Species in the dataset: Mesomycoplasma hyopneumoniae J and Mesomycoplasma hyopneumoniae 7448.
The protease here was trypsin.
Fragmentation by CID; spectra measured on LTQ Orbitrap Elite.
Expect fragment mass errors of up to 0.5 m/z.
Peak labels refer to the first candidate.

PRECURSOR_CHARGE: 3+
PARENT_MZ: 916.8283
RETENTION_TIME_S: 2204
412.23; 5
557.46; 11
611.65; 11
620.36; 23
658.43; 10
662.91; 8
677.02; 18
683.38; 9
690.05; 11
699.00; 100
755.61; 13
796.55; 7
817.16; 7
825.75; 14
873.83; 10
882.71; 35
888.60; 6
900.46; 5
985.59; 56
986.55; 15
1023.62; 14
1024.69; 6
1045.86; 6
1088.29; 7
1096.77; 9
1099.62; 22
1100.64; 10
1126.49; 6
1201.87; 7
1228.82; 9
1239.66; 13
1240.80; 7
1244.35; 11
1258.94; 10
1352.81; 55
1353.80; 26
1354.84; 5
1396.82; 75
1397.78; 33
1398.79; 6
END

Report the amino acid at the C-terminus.
Lysine, written K.

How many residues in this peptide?
It has 25 residues.

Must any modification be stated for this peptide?
No.

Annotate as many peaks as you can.
557.46 -> y5; 620.36 -> b11^2; 658.43 -> y6; 677.02 -> b12^2; 683.38 -> b6; 690.05 -> y13-H2O^2; 699.00 -> y13^2; 755.61 -> y14^2; 796.55 -> b7; 825.75 -> b15^2; 873.83 -> b16-H2O^2 or b16-NH3^2; 882.71 -> b16^2; 888.60 -> y8; 985.59 -> y9; 986.55 -> y9 M+1; 1023.62 -> b9; 1096.77 -> b20^2; 1099.62 -> y10; 1100.64 -> y10 M+1; 1201.87 -> b22^2; 1228.82 -> y11; 1239.66 -> b11; 1240.80 -> b11 M+1; 1352.81 -> b12; 1353.80 -> b12 M+1; 1396.82 -> y13; 1397.78 -> y13 M+1

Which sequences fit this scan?
PKQSEILNISEIPAENPTETPIISK
How sure: firm, 99%

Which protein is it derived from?
Small ribosomal subunit protein uS2 (rpsB, Q4AAW8, Mesomycoplasma hyopneumoniae), residues 14 to 38.

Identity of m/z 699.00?
The ion at m/z 699.00 is y13^2, corresponding to the last 13 residues (PAENPTETPIISK), charge 2+.

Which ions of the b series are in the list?
b6, b7, b9, b11, b12, b15, b16, b20 and b22.